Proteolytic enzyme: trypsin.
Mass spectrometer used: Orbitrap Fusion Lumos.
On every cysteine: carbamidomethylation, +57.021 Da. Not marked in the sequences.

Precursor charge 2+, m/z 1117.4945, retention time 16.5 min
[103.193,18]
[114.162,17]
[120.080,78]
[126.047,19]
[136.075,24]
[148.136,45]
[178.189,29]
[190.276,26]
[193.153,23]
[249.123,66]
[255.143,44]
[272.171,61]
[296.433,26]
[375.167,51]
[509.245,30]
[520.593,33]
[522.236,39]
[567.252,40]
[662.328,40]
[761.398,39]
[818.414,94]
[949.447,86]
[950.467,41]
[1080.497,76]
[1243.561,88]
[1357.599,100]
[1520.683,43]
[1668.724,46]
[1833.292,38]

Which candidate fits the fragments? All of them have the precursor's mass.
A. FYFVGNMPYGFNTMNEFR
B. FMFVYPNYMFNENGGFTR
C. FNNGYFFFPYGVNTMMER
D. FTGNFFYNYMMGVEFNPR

FTGNFFYNYMMGVEFNPR, listed as D.

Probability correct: 99%
Identified fragments:
mz,ion
120.08,imm F
136.08,imm Y
249.12,b2
255.14,y2-NH3
272.17,y2
567.25,b5
662.33,y5
761.40,y6
818.41,y7
949.45,y8
1080.50,y9
1243.56,y10
1357.60,y11
1520.68,y12